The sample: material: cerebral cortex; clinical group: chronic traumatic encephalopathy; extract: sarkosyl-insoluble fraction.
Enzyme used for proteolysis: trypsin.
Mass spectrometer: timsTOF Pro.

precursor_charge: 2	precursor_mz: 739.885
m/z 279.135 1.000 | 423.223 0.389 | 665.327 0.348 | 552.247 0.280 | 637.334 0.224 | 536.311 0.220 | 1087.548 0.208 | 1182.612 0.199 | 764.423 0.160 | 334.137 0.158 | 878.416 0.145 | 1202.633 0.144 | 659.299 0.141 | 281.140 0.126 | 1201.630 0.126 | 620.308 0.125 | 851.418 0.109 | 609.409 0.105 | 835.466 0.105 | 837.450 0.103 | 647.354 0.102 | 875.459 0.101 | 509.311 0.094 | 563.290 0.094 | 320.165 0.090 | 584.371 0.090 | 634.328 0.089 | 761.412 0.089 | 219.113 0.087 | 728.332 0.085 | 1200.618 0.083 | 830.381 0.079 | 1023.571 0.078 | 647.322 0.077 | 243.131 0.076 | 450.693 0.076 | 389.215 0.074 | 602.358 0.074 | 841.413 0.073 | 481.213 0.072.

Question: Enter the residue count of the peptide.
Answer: Peptide length = 13 residues.

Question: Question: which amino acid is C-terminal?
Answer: Y, that is, tyrosine.

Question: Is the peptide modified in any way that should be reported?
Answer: Nope.

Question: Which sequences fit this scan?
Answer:
1. AFFADLPDPLIPY (very strong)

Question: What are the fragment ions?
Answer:
m/z 279.135: y2
m/z 602.358: y5
m/z 219.113: b2
m/z 552.247: b5
m/z 665.327: b6
m/z 1087.548: b10
m/z 1200.618: b11
m/z 647.322: b6-H2O
m/z 1182.612: b11-H2O
m/z 637.334: a6
m/z 423.223: internal-LPDP
m/z 536.311: internal-PDPLI

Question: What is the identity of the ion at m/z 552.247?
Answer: m/z 552.247 = b5; the first 5 residues (AFFAD), charge 1+.

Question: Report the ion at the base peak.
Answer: The peak at m/z 279.135 is the ion y2, which here means the last 2 residues (PY), charge 1+.

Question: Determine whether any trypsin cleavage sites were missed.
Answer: Missed sites: 0.